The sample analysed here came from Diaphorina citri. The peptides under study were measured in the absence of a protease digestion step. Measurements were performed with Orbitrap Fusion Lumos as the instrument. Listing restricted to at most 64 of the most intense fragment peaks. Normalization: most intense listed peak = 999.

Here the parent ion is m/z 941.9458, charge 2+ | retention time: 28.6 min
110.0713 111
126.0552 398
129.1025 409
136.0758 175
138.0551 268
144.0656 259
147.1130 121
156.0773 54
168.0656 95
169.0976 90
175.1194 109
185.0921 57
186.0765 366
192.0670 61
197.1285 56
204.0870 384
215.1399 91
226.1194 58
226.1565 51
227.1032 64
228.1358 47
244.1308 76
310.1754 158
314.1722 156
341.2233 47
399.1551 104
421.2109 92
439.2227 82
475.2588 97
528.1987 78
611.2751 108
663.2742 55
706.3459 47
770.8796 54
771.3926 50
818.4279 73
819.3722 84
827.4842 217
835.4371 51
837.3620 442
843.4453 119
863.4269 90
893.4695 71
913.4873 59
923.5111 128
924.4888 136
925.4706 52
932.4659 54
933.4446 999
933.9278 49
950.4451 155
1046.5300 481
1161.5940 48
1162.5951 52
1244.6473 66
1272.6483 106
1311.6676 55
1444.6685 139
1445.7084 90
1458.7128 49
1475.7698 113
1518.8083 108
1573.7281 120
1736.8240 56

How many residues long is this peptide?
A total of 17 residues.

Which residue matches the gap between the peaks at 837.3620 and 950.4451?
The spacing of 113.0831 matches leucine or isoleucine (L/I), whose residue mass is 113.0841.

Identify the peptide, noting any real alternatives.
GAVDRGYVDIPEGDEYK [almost certain, 99%]

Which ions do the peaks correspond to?
y1-18 129.10 | immonium Y 136.08 | y1 147.11 | b3 228.14 | y2 310.18 | internal PEGD 399.16 | y3-18 421.21 | y3 439.22 | internal PEGDE 528.20 | y5 611.28 | y13^2+ 770.88 | b8 818.43 | y14-18^2+ 819.37 | y7 837.36 | b9 933.44 | y8 950.45 | b10 1046.53 | b14 1444.67 | b15 1573.73 | y15-18 1736.82

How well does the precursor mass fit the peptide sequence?
A theoretical m/z of 941.9445 puts the error at +1.4 ppm.

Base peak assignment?
Ion b9 is the peak at m/z 933.4446: the first 9 residues (GAVDRGYVD), charge 1+.

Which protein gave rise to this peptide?
Cathepsin L-like protein (A0A6G7S618), residues 224 to 240 (not unique: other genes encoding it, 1).